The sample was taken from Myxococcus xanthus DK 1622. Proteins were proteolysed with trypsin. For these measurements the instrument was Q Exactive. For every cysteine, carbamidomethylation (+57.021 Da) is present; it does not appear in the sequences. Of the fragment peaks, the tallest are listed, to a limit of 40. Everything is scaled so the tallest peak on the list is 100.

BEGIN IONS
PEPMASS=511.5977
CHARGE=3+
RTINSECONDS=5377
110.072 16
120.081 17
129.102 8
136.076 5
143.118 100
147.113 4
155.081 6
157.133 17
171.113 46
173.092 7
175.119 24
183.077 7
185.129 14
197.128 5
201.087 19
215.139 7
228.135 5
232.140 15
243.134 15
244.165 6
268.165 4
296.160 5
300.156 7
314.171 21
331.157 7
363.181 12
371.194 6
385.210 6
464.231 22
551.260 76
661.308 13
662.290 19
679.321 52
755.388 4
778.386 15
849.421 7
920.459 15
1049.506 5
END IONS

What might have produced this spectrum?
GLEALEAAVQSTMGR
Conf.: 99%

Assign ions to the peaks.
m/z 143.118: a2
m/z 157.133: int AL-CO
m/z 171.113: b2
m/z 173.092: int EA-CO
m/z 175.119: y1
m/z 183.077: int EA-H2O
m/z 185.129: int AL
m/z 201.087: int EA
m/z 215.139: int LE-CO
m/z 228.135: int VQ
m/z 232.140: y2
m/z 243.134: int LE
m/z 296.160: int LEA-H2O
m/z 300.156: b3
m/z 314.171: int LEA
m/z 331.157: y6-H2O++
m/z 363.181: y3
m/z 371.194: b4
m/z 385.210: int ALEA
m/z 464.231: y4
m/z 551.260: y5
m/z 661.308: y6-H2O
m/z 662.290: y6-NH3
m/z 679.321: y6
m/z 755.388: b8
m/z 778.386: y7
m/z 849.421: y8
m/z 920.459: y9
m/z 1049.506: y10

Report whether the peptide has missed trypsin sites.
Missed sites: 0.

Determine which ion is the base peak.
For m/z 143.118, the assignment is a2: the first 2 residues (GL), charge 1+, minus CO.